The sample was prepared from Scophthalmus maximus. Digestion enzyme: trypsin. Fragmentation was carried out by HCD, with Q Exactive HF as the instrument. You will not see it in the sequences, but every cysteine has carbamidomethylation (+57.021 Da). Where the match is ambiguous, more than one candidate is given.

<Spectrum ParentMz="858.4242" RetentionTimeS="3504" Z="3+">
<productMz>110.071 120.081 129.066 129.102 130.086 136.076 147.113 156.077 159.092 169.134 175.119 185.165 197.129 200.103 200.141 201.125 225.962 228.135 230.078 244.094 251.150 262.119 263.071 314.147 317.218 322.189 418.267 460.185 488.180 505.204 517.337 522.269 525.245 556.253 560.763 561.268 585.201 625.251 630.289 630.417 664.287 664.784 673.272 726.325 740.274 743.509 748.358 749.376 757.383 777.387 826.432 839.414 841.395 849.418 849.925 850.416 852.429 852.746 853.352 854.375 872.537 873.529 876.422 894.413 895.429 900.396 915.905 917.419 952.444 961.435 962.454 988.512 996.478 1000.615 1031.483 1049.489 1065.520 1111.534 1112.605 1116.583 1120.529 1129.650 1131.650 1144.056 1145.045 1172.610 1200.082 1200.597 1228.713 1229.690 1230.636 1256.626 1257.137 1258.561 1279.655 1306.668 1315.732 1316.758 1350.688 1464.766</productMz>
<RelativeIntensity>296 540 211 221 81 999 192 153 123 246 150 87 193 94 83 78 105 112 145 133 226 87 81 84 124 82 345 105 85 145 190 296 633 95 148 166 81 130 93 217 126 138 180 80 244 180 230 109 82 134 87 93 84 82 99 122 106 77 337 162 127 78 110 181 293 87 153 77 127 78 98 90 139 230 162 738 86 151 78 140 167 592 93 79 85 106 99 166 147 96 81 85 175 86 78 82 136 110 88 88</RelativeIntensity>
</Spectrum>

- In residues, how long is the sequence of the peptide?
  Number of residues: 23.

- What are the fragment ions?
  1129.650 → y10
120.081 → imm F
418.267 → y4
110.071 → imm H
522.269 → b5
895.429 → b8
1000.615 → y9
748.358 → b7
251.150 → b2
129.102 → y1-H2O
630.417 → y6
147.113 → y1
517.337 → y5
743.509 → y7
1120.529 → b20-NH3++
915.905 → b16++
1228.713 → y11
996.478 → b9
664.784 → b12-H2O++ iso1
1315.732 → y12
872.537 → y8
664.287 → b12-H2O++
317.218 → y3
852.429 → prec-H2O+++
556.253 → b10++
1258.561 → b11
322.189 → b3
130.086 → y1-NH3
1112.605 → y10-NH3
201.125 → y4-NH3++
852.746 → prec-NH3+++

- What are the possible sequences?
  IHAEAPEFTDM(ox)SVEQEILVTGIK
Match probability: 90%
Also possible: nothing close

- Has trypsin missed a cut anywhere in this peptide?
  Zero missed sites.

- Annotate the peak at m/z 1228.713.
  The peak at m/z 1228.713 is assigned to y11, which represents the last 11 residues (VEQEILVTGIK), charge 1+.

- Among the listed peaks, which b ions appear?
  b2, b3, b5, b7, b8, b9, b10, b11 and b16.